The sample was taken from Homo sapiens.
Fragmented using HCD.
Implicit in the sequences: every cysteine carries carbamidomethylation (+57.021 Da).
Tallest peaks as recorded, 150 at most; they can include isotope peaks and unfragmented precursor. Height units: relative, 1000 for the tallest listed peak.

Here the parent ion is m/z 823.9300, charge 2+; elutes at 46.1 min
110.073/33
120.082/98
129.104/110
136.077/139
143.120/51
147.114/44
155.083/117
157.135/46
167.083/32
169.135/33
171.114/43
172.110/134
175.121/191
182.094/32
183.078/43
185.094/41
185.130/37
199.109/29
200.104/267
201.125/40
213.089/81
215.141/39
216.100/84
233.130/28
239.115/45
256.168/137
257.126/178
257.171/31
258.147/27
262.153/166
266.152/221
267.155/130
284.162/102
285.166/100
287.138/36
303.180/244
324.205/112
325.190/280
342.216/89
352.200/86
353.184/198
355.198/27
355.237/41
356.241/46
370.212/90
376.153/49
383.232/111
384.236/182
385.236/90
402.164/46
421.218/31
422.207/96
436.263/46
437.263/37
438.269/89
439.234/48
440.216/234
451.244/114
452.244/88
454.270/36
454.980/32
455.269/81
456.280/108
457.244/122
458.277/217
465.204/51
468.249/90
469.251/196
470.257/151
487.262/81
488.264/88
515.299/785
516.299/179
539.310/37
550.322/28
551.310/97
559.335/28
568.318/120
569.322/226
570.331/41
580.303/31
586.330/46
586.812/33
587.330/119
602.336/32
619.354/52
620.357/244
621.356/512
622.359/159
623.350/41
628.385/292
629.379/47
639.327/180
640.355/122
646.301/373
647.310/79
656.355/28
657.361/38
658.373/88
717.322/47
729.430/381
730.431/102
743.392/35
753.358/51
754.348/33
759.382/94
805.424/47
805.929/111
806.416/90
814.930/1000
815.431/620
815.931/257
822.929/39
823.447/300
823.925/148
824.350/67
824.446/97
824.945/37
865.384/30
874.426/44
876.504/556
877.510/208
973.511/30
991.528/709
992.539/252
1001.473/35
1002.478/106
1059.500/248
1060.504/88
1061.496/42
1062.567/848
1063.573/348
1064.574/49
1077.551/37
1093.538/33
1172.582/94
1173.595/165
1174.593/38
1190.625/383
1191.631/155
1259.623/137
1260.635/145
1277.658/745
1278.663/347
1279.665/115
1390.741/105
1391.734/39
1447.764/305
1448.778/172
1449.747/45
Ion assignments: [(814.930, "p-H2O++"), (1062.567, "y10"), (515.299, "y5"), (1277.658, "y12"), (991.528, "y9"), (815.431, "p-H2O++ isotope"), (876.504, "y8"), (1190.625, "y11"), (729.430, "y7"), (1063.573, "y10 isotope"), (1278.663, "y12 isotope"), (1447.764, "y14"), (628.385, "y6"), (200.104, "b2"), (815.931, "p-H2O++ 2nd isotope"), (992.539, "y9 isotope"), (440.216, "b5-NH3"), (266.152, "internal PVS-H2O"), (458.277, "y4"), (877.510, "y8 isotope"), (353.184, "b4-NH3"), (175.121, "y1"), (639.327, "y12++"), (516.299, "y5 isotope"), (257.126, "b3"), (1448.778, "y14 isotope"), (262.153, "y2"), (1173.595, "y11-NH3"), (1191.631, "y11 isotope"), (1260.635, "y12-NH3"), (172.110, "a2"), (457.244, "b5"), (155.083, "internal GP"), (1279.665, "y12 2nd isotope"), (1390.741, "y13"), (284.162, "internal PVS"), (730.431, "y7 isotope"), (120.082, "immonium F"), (370.212, "b4"), (342.216, "a4"), (352.200, "b4-H2O"), (216.100, "internal SQ"), (487.262, "y9-H2O++"), (753.358, "b8-H2O"), (143.120, "internal GL-CO"), (1064.574, "y10 2nd isotope"), (439.234, "b5-H2O"), (402.164, "internal SQAN(deam)"), (239.115, "b3-H2O"), (171.114, "internal GL"), (183.078, "b2-NH3"), (201.125, "internal LS"), (215.141, "internal TL"), (1391.734, "y13 isotope"), (1174.593, "y11-NH3 isotope"), (287.138, "internal SQA"), (1001.473, "b10-H2O"), (586.812, "y11-H2O++"), (754.348, "b8-NH3"), (182.094, "b2-H2O"), (973.511, "y9-H2O"), (258.147, "internal GLS")]
Candidates, best first: {"QAGLSQAN(deam)FTLGPVSR": 0.99}
Formula: C71H115N21O24
Theoretical neutral mass: 1645.8424 Da
Precursor mass error: +1.9 ppm
Share of listed intensity explained: 61%
Bond coverage: 13 of 15
Measured neutral mass: 1645.845 Da
Order not fixed by the main ion series: Q1-A2, P13-V14